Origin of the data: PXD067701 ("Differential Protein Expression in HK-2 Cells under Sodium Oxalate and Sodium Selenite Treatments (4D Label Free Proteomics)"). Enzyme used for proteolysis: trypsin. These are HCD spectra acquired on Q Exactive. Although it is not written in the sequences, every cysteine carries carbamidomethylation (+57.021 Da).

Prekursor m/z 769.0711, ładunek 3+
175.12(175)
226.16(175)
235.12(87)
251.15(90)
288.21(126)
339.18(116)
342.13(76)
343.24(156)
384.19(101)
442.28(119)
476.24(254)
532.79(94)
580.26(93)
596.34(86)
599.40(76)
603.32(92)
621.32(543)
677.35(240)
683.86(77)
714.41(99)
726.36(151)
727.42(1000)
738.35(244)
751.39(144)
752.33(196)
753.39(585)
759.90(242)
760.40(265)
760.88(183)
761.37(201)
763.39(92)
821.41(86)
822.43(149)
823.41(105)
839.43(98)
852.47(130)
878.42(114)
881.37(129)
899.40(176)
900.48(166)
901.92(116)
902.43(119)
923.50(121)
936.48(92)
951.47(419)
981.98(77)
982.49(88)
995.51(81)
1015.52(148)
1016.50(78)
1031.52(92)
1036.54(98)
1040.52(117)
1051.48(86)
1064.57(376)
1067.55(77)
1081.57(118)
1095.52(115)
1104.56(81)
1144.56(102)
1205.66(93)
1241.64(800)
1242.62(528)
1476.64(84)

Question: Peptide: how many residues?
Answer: Length: 19 residues.

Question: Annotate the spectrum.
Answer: 343.24 -> y3, 599.40 -> y5, 714.41 -> y6, 900.48 -> y7, 1015.52 -> y8, 1144.56 -> y9, 1241.64 -> y10, 621.32 -> y10²⁺, 1040.52 -> y17²⁺, 822.43 -> b7, 951.47 -> b8, 476.24 -> b8²⁺, 1064.57 -> b9, 532.79 -> b9²⁺, 981.98 -> b16²⁺, 1031.52 -> y17-H2O²⁺, 677.35 -> b6-NH3, 339.18 -> b6-NH3²⁺, 763.39 -> p-NH3³⁺, 342.13 -> internal-PED

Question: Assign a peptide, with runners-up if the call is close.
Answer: KPHLMSQELPEDWDKQPVK, near certain

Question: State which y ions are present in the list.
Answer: y3, y5, y6, y7, y8, y9, y10 and y17.